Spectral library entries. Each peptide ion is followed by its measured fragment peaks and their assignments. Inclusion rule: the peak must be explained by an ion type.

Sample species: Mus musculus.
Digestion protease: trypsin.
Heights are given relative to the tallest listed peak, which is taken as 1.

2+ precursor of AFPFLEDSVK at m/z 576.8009
102.055 <0.122> imm E
120.081 <1.000> imm F
129.102 <0.335> y(1)-H2O
130.086 <0.118> y(1)-NH3
147.113 <0.231> y(1)
191.118 <0.567> a(2)
215.138 <0.048> internal LE-CO
217.133 <0.481> internal FP-CO
219.113 <0.141> b(2)
233.164 <0.045> internal FL-CO
243.134 <0.038> internal LE
245.128 <0.315> internal FP
246.181 <0.032> y(2)
261.157 <0.058> internal FL
333.214 <0.128> y(3)
358.212 <0.083> internal PFL
448.241 <0.107> y(4)
467.747 <0.706> y(8)++
487.258 <0.061> internal PFLE
559.275 <0.049> y(5)-H2O
602.283 <0.095> internal PFLED
689.312 <0.056> internal PFLEDS
690.366 <0.646> y(6)
819.432 <0.030> y(7)-H2O
837.434 <0.611> y(7)
916.475 <0.029> y(8)-H2O
934.487 <0.524> y(8)
Assignment confidence: 99%

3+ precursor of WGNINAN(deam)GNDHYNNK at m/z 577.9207
110.071 <0.118> imm H
129.102 <0.491> y(1)-H2O
130.086 <0.220> y(1)-NH3
136.076 <0.192> imm Y
147.113 <0.346> y(1)
159.091 <1.000> imm W
244.106 <0.116> b(2)
341.122 <0.113> b(3)-NH3
358.149 <0.159> b(3)
481.211 <0.101> y(8)++
538.258 <0.092> y(4)
538.724 <0.124> y(9)++
631.264 <0.104> y(11)++
675.325 <0.091> y(5)
1076.435 <0.162> y(9)
Assignment confidence: 98%